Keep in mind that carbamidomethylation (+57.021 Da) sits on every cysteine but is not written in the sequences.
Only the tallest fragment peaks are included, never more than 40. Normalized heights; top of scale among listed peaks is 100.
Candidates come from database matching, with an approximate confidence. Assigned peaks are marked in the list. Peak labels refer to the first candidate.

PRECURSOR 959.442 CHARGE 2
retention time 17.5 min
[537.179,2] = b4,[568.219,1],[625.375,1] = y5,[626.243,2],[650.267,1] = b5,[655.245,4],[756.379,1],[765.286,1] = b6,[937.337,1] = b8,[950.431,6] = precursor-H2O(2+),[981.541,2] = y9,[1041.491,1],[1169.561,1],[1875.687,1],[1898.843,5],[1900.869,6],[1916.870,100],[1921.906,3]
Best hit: YDEELDGN[+0.9840]GEAVSHLLR
ID confidence: 85%
Runners-up: another sequence or form 15%
Modifications: deamidation on N8
Monoisotopic mass: 1916.8752 Da
Bonds covered: 5 of 16
Residues the ladder does not order: Y1-E4, G7-N8, G9-V12, S13-R17

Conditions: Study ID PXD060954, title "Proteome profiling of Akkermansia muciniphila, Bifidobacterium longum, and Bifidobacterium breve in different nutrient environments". This one is from Akkermansia muciniphila ATCC BAA-835. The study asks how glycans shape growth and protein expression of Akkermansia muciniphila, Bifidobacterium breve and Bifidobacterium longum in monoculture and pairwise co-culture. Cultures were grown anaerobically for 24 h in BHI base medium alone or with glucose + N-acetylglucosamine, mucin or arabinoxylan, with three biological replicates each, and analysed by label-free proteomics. Proteolytic enzyme: trypsin. Data acquired on timsTOF Pro.